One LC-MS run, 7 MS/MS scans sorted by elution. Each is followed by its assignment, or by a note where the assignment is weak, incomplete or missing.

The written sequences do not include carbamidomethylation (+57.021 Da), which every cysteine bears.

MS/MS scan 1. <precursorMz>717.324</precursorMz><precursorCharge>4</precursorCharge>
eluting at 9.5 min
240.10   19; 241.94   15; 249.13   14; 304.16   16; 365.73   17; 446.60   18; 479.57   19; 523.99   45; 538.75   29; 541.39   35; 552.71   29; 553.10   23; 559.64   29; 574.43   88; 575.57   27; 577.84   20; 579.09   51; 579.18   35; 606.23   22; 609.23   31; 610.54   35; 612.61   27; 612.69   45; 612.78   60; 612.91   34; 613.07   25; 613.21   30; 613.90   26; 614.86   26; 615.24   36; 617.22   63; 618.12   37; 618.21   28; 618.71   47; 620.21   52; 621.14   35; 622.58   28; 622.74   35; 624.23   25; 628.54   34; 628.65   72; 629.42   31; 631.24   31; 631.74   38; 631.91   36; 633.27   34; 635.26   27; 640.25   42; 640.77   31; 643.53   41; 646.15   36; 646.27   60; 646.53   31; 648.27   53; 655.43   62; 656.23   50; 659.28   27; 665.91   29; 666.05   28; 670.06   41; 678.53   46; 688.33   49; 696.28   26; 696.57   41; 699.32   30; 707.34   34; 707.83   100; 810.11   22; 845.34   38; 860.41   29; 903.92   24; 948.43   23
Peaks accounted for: none
ID: not identified

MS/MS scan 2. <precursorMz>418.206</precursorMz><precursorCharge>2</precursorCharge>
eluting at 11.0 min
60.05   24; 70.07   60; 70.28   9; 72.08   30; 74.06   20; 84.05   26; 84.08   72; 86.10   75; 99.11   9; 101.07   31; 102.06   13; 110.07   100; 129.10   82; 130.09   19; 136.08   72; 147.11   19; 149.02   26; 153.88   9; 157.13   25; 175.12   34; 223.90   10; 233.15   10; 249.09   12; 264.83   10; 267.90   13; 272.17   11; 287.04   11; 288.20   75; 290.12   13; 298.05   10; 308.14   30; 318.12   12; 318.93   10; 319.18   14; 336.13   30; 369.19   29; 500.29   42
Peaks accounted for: 175.12 = y1 +R; 288.20 = y2 +I; 500.29 = y4 +PD; 319.18 = y5 2+ +H; 336.13 = b3 +(pyro)-QSH; 318.12 = b3-H2O; 84.05 = a1; 308.14 = a3; 60.05 = imm(S); 70.07 = imm(P); 86.10 = imm(L/I); 101.07 = imm(Q); 110.07 = imm(H)
ID: (pyro)-QSHPDIR [low]

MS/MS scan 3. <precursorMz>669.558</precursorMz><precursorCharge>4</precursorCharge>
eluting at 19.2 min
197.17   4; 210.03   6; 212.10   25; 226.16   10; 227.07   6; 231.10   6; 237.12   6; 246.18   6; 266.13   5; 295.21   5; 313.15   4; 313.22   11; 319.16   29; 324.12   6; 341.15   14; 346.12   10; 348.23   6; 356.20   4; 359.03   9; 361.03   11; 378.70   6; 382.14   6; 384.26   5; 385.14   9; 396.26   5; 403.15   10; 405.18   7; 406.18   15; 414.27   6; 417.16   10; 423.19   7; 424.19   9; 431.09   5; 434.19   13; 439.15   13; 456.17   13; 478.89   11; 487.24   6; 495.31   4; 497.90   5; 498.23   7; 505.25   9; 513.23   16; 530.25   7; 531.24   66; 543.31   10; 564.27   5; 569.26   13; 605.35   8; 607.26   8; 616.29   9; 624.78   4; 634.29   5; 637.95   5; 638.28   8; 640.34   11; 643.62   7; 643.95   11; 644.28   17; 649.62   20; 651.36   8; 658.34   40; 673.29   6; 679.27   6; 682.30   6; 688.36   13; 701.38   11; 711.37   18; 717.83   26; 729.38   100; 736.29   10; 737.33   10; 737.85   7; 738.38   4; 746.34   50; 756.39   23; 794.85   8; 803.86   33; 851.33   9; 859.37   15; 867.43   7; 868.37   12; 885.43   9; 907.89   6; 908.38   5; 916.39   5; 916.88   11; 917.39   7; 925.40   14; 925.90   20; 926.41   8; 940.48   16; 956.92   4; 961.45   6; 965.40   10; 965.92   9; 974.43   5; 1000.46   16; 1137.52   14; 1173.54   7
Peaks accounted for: 319.16 = y3 +GDK; 313.22 = b3 +KAI; 414.27 = b4 +T; 543.31 = b5 +E; 658.34 = b6 +D; 729.38 = b7 +A; 940.48 = b9 +PN; 513.23 = y5-NH3; 738.38 = y7-NH3; 624.78 = y11-NH3 2+; 737.33 = y14-NH3 2+; 794.85 = y15-NH3 2+; 859.37 = y16-NH3 2+; 916.39 = y17-NH3 2+; 295.21 = b3-H2O; 396.26 = b4-H2O; 640.34 = b6-H2O; 711.37 = b7-H2O; 701.38 = a7; 341.15 = internal PNE; 346.12 = internal TED; 382.14 = internal EHD; 417.16 = internal TEDA; 456.17 = internal PNED; 679.27 = internal PAEHDE
ID: KAITEDAPNEDGPAEHDEPKPNGDK via the M+1 peak [low]; GFRAQGNLCVSDEGPTCHQDWLK [very low]
Different peptides fit this precursor.

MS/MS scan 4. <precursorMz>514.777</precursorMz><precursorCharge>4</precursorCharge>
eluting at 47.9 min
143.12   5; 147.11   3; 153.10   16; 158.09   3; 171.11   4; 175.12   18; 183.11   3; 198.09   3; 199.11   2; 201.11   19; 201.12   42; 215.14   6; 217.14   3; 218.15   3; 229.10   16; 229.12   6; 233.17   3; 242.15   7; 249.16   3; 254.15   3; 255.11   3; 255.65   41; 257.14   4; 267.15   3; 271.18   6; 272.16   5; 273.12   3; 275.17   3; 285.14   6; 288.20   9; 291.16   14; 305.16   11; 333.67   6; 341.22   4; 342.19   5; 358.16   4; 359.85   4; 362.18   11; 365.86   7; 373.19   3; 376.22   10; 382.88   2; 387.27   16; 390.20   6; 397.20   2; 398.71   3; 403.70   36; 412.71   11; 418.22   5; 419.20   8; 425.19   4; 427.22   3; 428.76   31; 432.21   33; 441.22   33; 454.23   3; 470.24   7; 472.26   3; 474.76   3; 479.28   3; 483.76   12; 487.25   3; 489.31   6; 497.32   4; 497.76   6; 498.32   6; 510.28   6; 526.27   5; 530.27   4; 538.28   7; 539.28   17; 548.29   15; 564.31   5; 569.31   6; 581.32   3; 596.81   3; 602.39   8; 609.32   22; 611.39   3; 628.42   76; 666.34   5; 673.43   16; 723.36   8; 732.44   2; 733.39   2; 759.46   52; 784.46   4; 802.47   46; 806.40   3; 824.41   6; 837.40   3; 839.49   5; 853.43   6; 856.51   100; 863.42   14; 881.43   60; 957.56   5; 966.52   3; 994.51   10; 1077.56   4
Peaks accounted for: none
ID: not identified

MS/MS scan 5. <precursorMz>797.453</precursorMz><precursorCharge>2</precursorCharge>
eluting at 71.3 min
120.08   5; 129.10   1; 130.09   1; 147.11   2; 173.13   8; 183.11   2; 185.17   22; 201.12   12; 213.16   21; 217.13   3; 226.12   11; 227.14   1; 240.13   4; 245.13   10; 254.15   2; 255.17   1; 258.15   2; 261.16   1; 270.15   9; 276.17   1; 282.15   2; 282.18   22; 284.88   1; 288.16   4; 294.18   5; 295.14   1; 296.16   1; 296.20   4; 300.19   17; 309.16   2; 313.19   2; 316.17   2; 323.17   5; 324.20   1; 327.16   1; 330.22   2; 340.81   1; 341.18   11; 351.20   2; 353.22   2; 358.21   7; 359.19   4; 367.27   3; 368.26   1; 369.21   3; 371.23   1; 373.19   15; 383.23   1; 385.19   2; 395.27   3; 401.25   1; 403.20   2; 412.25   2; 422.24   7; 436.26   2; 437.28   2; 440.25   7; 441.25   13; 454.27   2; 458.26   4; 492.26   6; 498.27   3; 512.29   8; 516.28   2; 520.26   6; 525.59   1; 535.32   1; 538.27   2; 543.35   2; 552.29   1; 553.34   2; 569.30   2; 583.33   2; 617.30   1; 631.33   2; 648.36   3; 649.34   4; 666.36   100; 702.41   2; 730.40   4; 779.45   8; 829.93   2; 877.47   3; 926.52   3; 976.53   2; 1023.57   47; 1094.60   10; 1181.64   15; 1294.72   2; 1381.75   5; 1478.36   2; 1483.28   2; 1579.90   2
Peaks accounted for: 147.11 = y1 +K; 1294.72 = y13; 1381.75 = y14 +S; 213.16 = b2 +VI; 300.19 = b3 +S; 371.23 = b4 +A; 458.26 = b5 +S; 129.10 = y1-H2O; 130.09 = y1-NH3; 282.18 = b3-H2O; 353.22 = b4-H2O; 440.25 = b5-H2O; 185.17 = a2; 240.13 = internal GLS-H2O; 258.15 = internal GLS; 359.19 = internal ISAS; 120.08 = imm(F)
ID: VISASSKNGKAFGLSK [low]

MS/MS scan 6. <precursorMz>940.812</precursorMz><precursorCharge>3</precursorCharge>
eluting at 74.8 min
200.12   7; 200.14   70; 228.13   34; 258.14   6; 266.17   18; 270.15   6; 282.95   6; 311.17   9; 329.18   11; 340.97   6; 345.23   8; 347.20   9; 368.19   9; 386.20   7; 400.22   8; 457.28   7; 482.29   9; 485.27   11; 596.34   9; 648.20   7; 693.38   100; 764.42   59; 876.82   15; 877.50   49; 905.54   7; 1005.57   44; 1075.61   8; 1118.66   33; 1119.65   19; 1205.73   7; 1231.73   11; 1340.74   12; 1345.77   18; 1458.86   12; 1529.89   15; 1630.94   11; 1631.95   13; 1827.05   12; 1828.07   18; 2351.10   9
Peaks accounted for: none
ID: none found

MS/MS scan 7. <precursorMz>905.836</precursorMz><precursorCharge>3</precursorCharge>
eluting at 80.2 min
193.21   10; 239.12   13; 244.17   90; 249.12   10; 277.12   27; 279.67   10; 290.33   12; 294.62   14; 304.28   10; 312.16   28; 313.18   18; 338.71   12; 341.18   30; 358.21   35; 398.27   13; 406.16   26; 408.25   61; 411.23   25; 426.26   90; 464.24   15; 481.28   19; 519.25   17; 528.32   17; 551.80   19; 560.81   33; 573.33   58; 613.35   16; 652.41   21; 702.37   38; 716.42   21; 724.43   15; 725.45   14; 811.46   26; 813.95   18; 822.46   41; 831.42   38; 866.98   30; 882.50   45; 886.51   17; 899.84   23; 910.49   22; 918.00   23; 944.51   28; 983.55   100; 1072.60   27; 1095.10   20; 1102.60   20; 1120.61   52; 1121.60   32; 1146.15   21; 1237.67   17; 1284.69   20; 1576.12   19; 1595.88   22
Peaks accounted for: none
ID: unknown

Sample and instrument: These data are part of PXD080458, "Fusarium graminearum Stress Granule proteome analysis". The sample is from Fusarium graminearum. Stress granule-enriched fraction separated by SDS-PAGE; bands excised and trypsin digested; EASY-nLC-1000 with PepMap C18, 90 min gradient; Q Exactive, positive mode, data-dependent top-10 HCD. Conditions of this sample: extract: stress granule-enriched fraction. Enzyme used for proteolysis: trypsin. Data acquired on Q Exactive.